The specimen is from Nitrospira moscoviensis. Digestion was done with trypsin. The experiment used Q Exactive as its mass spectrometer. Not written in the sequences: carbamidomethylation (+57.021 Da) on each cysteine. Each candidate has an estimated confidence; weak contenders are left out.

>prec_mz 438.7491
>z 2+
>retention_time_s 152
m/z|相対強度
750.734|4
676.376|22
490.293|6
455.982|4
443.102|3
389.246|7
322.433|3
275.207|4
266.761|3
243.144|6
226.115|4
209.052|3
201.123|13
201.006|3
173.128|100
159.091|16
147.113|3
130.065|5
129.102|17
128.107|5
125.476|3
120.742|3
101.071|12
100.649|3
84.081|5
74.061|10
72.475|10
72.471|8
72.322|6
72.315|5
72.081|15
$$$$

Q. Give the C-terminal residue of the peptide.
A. K, that is, lysine.

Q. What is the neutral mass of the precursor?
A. Multiplying (m/z − 1.00728) by 2 gives a neutral mass of 875.484 Da.

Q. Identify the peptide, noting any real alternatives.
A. TVWTNKK (prob. 99%)

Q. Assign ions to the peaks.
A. 147.11 is y1, 275.21 is y2, 389.25 is y3, 490.29 is y4, 676.38 is y5, 201.12 is b2, 129.10 is y1-H2O, 74.06 is a1, 173.13 is a2, 243.14 is internal-NK, 72.08 is immonium V, 84.08 is immonium K-NH3, 159.09 is immonium W

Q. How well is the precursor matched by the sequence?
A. The deviation from the calculated m/z of 438.7505 is -3.3 ppm.

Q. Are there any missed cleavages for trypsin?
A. The missed-cleavage count is 1, with no cut after K6.